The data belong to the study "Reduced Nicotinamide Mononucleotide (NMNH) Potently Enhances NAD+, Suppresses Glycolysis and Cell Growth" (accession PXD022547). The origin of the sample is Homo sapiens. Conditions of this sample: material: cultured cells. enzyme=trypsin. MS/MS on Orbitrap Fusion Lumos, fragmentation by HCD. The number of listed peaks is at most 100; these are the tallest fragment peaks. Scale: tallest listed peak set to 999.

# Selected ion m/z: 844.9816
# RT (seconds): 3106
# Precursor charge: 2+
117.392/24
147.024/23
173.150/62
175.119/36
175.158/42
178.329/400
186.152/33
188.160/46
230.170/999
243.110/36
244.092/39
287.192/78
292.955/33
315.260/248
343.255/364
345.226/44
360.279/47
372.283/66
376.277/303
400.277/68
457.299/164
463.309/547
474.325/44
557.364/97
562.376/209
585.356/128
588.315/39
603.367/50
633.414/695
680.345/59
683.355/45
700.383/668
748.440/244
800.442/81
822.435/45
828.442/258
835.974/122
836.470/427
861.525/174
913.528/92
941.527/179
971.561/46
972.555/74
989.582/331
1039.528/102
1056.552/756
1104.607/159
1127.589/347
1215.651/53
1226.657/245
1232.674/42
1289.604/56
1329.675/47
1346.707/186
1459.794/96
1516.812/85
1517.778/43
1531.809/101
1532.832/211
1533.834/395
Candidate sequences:
* (tmt)-LNQDQLDAVSK(tmt) (prob. 99%)
PTMs: a TMT 6/10/11-plex tag on the N-terminus and a TMT 6/10/11-plex tag on K11
Molecular formula: C67[13C]8H127N17[15N]2O24
Precursor error: -1.4 ppm
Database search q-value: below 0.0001
Stretches of unproven order: none
Fragment ions: 376.28 [y1], 463.31 [y2], 562.38 [y3], 633.41 [y4], 748.44 [y5], 861.53 [y6], 989.58 [y7], 1104.61 [y8], 1232.67 [y9], 1346.71 [y10], 343.26 [b1], 457.30 [b2], 585.36 [b3], 700.38 [b4], 828.44 [b5], 941.53 [b6], 1056.55 [b7], 1127.59 [b8], 1226.66 [b9], 972.56 [y7-17], 1215.65 [y9-17], 1329.68 [y10-17], 683.36 [b4-17], 1039.53 [b7-17], 315.26 [a1], 557.36 [a3], 800.44 [a5], 913.53 [a6], 835.97 [parent-18^2], 836.47 [parent-17^2], 243.11 [internal-NQ], 244.09 [internal-QD], 230.17 [whole tag]